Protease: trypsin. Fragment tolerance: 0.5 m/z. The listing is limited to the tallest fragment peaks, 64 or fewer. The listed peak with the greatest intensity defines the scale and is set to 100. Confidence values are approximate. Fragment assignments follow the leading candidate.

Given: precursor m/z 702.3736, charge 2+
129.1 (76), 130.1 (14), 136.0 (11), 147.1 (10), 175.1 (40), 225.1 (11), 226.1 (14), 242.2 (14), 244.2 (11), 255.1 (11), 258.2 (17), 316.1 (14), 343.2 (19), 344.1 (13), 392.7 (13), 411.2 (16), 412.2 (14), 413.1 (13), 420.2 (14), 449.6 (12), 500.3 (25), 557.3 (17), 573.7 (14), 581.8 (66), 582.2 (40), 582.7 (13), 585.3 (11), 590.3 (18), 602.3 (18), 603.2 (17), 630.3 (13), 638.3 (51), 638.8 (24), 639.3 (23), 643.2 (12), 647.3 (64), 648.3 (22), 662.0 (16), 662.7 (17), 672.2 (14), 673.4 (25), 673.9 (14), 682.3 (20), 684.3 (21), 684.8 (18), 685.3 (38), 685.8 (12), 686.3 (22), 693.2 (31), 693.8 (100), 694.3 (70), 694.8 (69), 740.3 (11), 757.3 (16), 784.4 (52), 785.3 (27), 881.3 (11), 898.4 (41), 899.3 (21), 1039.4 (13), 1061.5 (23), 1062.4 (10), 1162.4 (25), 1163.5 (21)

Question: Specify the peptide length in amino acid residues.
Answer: Residues: 13.

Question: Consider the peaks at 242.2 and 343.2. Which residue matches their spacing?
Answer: A gap of 101.0 fits threonine (T), residue mass 101.0.

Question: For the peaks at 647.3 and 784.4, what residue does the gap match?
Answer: The distance between the peaks is 137.1, which fits the residue mass of histidine (H), 137.1.

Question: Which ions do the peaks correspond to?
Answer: 136.0 -> Imm-Y; 175.1 -> y(1); 225.1 -> b(2)-17; 242.2 -> b(2); 343.2 -> b(3); 392.7 -> y(8)^2; 420.2 -> y(4); 581.8 -> y(11)^2; 590.3 -> y(6); 602.3 -> b(5)-18; 630.3 -> y(7)-17; 638.3 -> y(12)^2; 647.3 -> y(7); 648.3 -> y(7)+i; 693.8 -> precursor-18^2; 694.3 -> precursor-17^2; 740.3 -> b(6)-17; 757.3 -> b(6); 784.4 -> y(8); 785.3 -> y(8)+i; 898.4 -> y(9); 899.3 -> y(9)+i; 1061.5 -> y(10); 1062.4 -> y(10)+i; 1162.4 -> y(11); 1163.5 -> y(11)+i

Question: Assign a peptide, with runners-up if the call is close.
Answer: KLTYNHGGITGSR (prob. 99%)

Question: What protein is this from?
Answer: IgGFc-binding protein (FCGBP, Q9Y6R7), residues 275 to 287.

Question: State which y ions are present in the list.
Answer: y1, y4, y6, y7, y8, y9, y10, y11 and y12.